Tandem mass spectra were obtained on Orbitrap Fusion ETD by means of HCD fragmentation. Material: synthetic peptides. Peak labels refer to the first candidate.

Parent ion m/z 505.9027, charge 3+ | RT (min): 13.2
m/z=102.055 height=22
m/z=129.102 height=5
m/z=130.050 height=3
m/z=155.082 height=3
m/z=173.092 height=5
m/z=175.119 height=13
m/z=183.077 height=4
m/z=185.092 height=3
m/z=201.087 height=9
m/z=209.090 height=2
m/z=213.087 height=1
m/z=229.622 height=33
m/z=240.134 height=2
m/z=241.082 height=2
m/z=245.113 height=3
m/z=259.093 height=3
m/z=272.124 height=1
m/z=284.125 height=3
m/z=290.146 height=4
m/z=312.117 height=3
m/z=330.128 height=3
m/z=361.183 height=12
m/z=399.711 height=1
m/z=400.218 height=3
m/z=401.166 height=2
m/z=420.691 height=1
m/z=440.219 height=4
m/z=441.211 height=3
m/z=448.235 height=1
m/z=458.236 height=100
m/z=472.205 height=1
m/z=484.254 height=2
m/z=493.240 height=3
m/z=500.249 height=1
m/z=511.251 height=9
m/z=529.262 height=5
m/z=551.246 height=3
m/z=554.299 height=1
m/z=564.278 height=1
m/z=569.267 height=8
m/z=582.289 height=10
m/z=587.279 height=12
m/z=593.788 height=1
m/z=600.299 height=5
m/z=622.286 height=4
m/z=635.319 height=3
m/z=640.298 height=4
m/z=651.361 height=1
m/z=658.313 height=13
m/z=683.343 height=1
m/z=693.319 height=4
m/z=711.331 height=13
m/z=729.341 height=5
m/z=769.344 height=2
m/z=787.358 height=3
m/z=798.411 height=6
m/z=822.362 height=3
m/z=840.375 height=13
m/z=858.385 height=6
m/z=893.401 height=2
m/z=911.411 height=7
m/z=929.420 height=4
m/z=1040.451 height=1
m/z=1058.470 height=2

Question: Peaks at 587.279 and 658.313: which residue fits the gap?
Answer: The peaks are 71.034 apart, matching alanine (A) with residue mass 71.037.

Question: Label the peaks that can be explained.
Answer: 175.119 = y1 | 290.146 = y2 | 361.183 = y3 | 587.279 = y5 | 658.313 = y6 | 787.358 = y7 | 593.788 = y11++ | 201.087 = b2 | 330.128 = b3 | 529.262 = b5 | 600.299 = b6 | 729.341 = b7 | 858.385 = b8 | 929.420 = b9 | 1058.470 = b10 | 440.219 = y4-H2O | 569.267 = y5-H2O | 640.298 = y6-H2O | 769.344 = y7-H2O | 183.077 = b2-H2O | 312.117 = b3-H2O | 511.251 = b5-H2O | 582.289 = b6-H2O | 711.331 = b7-H2O | 840.375 = b8-H2O | 420.691 = b8-H2O++ | 911.411 = b9-H2O | 1040.451 = b10-H2O | 102.055 = a1 | 173.092 = a2 | 241.082 = internal EE-H2O | 259.093 = internal EE | 272.124 = internal AAE | 284.125 = internal PAD | 400.218 = internal AEKA | 401.166 = internal AAEE

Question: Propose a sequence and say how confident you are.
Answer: EAEKAAEEAEPADR
Est. probability: 0.99

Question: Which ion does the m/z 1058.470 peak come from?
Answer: The peak at m/z 1058.470 is the ion b10, which here means the first 10 residues (EAEKAAEEAE), charge 1+.